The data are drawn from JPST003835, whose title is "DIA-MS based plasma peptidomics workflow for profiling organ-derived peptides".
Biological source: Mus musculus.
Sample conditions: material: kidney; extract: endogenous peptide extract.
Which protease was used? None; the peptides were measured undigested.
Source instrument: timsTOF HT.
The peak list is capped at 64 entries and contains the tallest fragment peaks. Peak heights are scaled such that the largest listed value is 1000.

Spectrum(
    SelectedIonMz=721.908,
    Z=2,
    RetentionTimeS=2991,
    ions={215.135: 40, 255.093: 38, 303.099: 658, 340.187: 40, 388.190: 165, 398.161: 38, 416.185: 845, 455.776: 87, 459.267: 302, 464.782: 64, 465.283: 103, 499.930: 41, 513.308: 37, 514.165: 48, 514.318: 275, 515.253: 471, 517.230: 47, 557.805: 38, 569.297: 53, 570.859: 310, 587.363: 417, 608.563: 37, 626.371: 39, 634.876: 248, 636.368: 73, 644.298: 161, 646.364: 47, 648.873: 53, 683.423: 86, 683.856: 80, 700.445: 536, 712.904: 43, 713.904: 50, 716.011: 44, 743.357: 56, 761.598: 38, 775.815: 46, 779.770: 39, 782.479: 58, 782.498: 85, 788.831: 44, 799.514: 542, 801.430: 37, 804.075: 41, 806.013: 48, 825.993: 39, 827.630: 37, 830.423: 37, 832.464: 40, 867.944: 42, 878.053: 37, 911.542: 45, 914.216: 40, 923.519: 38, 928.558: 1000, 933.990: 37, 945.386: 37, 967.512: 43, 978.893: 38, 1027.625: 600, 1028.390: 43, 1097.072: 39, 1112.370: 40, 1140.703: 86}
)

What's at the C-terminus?
The residue is glutamine (Q).

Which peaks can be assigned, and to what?
mz,ion
459.267,y4
587.363,y5
700.445,y6
799.514,y7
928.558,y8
464.782,y8++
1027.625,y9
514.318,y9++
1140.703,y10
570.859,y10++
303.099,b2
416.185,b3
515.253,b4
644.298,b5
648.873,b11++
683.423,y6-NH3
455.776,y8-H2O++
626.371,y11-H2O++
967.512,b8-NH3
388.190,a3
712.904,precursor-H2O++

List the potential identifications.
[+42.0106]-MELVEVLKRGVQ
Confidence in the match: 0.99

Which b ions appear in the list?
b2, b3, b4, b5 and b11.

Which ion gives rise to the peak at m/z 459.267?
The annotation at m/z 459.267 is y4, which stands for the last 4 residues (RGVQ), charge 1+.

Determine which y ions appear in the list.
y4, y5, y6, y7, y8, y9 and y10.